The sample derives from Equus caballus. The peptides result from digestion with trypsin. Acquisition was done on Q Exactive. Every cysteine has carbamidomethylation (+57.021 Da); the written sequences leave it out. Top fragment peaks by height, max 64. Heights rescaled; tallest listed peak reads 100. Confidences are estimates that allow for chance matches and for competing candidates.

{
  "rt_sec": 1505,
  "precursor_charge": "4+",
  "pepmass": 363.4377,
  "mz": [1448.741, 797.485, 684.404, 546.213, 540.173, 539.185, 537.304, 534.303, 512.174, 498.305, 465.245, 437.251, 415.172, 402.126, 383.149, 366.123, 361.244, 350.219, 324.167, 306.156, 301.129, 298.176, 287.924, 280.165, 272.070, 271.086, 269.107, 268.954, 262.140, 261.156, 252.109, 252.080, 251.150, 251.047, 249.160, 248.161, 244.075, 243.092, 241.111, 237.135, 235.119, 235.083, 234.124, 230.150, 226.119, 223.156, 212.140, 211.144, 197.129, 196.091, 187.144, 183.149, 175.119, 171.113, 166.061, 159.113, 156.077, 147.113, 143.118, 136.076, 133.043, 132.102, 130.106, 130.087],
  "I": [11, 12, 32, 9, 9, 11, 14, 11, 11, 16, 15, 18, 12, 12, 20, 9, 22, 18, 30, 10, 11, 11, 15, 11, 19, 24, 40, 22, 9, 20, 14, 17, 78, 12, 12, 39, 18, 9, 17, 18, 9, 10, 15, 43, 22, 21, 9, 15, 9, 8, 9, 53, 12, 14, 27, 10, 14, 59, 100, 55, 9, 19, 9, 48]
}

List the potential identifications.
QCMHPLSVHLTK
Match confidence: 0.99

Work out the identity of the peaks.
147.113,y(1) +K
248.161,y(2) +T
361.244,y(3) +L
498.305,y(4) +H
684.404,y(6) +SV
797.485,y(7) +L
130.087,y(1)-NH3
230.150,y(2)-H2O
271.086,b(2)-H2O
272.070,b(2)-NH3
402.126,b(3)-H2O
539.185,b(4)-H2O
540.173,b(4)-NH3
280.165,int PLS-H2O
298.176,int PLS
306.156,int SVH-H2O
324.167,int SVH
350.219,int VHL
437.251,int LSVH
534.303,int PLSVH
133.043,immonium C(cam)

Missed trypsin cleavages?
The peptide contains none.

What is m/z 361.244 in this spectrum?
The peak at m/z 361.244 is y(3): the last 3 residues (LTK), charge 1+.